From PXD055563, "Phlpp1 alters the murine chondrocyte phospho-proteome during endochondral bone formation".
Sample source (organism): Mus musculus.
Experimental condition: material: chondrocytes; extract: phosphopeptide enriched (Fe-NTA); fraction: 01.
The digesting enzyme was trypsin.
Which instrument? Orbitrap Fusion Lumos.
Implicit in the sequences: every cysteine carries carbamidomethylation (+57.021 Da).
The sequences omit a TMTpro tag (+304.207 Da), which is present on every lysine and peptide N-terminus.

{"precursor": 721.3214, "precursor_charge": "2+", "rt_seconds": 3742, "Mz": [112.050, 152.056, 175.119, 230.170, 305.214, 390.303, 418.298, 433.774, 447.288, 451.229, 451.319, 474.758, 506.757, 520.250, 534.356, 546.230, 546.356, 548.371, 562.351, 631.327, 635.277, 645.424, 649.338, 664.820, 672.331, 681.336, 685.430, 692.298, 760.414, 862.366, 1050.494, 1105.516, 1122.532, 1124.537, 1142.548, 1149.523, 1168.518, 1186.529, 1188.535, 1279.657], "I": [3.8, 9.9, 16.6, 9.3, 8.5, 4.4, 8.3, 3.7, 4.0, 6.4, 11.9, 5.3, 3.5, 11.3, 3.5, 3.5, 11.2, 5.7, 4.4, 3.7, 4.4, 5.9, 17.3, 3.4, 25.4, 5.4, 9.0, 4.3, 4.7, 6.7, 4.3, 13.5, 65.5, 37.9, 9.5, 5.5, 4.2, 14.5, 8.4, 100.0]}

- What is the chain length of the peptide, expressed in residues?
  9 residues long.

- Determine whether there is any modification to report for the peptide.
  The answer is yes: oxidation on M4 and phosphorylation on S6.

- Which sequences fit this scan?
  {"LGSM(+15.99)DS(+79.97)FER": "almost certain"}

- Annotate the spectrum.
  175.12 y1, 451.23 y3, 418.30 b1, 562.35 b3, 520.25 y4-98, 635.28 y5-98, 760.41 b5-64, 390.30 a1, 534.36 a3, 672.33 p-98^2+, 305.21 cleaved tag

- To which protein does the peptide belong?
  TBC1 domain family member 4 (Tbc1d4, Q8BYJ6), residues 593 to 601.

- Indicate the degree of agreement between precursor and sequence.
  By calculation the m/z is 721.3213, which means an error of +0.1 ppm.

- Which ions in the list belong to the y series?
  y1 and y3.

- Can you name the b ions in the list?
  b1 and b3.